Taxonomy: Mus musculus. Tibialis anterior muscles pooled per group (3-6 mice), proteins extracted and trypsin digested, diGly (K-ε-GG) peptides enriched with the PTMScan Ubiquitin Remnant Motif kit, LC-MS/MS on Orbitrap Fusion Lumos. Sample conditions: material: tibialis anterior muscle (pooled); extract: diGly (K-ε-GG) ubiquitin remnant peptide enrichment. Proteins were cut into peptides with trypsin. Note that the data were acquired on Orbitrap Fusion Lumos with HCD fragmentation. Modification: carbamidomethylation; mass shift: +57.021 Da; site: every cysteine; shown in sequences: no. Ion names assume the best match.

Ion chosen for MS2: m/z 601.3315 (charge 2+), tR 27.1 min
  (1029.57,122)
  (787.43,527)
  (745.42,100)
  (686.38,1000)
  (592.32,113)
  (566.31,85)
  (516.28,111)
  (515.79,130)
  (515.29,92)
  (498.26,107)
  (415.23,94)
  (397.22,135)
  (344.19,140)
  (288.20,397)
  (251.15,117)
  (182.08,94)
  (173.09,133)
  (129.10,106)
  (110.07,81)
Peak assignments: 173.09 b2, 288.20 y2, 344.19 internal TK(gg), 397.22 b3-H2O, 415.23 b3, 498.26 b4-H2O, 515.29 y8²⁺, 516.28 b4, 592.32 prec-H2O²⁺, 686.38 y6, 787.43 y7, 1029.57 y8
Proposed sequence: ATK(gg)TPVSDLR
Match probability: 90%
Calculated mass: 1200.6462 Da
Error: +1.8 ppm
Matched intensity: 81%
Cleavages seen: 4 of 9
Protein: Titin (Ttn, A2ASS6)
Protein positions: 22410-22419
Organism: Mus musculus
Residues whose order the peaks leave open: A1-T2, P5-D8, L9-R10